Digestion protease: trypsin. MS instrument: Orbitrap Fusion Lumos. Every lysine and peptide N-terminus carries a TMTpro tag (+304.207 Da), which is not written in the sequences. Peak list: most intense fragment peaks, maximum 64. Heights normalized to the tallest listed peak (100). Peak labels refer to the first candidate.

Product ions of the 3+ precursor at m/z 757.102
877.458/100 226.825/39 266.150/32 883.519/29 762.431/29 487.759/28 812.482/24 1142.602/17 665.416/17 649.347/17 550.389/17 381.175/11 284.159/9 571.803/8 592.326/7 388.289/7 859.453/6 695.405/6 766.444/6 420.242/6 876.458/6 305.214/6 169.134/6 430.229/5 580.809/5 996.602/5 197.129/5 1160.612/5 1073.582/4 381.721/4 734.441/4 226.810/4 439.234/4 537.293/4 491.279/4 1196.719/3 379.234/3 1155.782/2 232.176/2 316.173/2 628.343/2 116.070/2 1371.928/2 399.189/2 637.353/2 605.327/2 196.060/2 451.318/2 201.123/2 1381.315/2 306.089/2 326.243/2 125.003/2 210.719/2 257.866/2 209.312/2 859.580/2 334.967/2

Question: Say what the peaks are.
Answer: 550.389 y2; 665.416 y3; 812.482 y4; 883.519 y5; 996.602 y6; 1196.719 y8; 420.242 b1; 491.279 b2; 592.326 b3; 649.347 b4; 762.431 b5; 877.458 b6; 1073.582 b8; 1160.612 b9; 859.453 b6-H2O; 1142.602 b9-H2O; 734.441 a5; 169.134 int PV-CO; 197.129 int PV; 201.123 int SL; 266.150 int PVS-H2O; 284.159 int PVS; 399.189 int DPVS; 695.405 int FDK; 766.444 int AFDK; 305.214 intact tag

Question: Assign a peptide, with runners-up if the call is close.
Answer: DATGIDPVSLIAFDKV [99%]

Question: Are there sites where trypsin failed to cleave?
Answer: The number of missed sites is 1: after K15.

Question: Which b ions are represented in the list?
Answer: b1, b2, b3, b4, b5, b6, b8 and b9.

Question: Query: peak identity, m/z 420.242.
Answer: The peak at m/z 420.242 is assigned to b1, which represents the first residue (D), charge 1+.

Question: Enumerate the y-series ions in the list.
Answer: y2, y3, y4, y5, y6 and y8.